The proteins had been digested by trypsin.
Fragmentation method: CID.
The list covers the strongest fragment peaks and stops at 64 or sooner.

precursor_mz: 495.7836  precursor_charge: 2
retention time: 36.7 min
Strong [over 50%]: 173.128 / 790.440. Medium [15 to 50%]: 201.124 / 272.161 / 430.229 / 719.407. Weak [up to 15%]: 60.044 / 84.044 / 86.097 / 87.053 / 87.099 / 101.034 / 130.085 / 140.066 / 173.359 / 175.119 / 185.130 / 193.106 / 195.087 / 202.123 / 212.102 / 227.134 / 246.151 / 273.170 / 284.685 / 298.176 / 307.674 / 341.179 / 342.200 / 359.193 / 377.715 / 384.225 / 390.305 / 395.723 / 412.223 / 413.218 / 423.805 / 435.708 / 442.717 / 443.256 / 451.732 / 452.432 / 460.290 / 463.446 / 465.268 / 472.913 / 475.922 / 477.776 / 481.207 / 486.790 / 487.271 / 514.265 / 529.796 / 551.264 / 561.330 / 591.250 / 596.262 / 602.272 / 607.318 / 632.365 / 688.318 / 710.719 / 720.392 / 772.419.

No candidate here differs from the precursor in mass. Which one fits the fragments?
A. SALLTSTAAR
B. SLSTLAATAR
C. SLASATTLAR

It is C, SLASATTLAR.

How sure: confident
Annotated peaks: 60.044 is a1, 86.097 is imm. L/I, 173.128 is a2, 175.119 is y1, 185.130 is int. LA, 201.124 is b2, 246.151 is y2, 272.161 is b3, 341.179 is b4-H2O, 359.193 is b4, 395.723 is y8^2+, 412.223 is b5-H2O, 430.229 is b5, 443.256 is y4-NH3, 460.290 is y4, 487.271 is precursor-NH3^2+, 561.330 is y5, 632.365 is y6, 719.407 is y7, 772.419 is y8-H2O, 790.440 is y8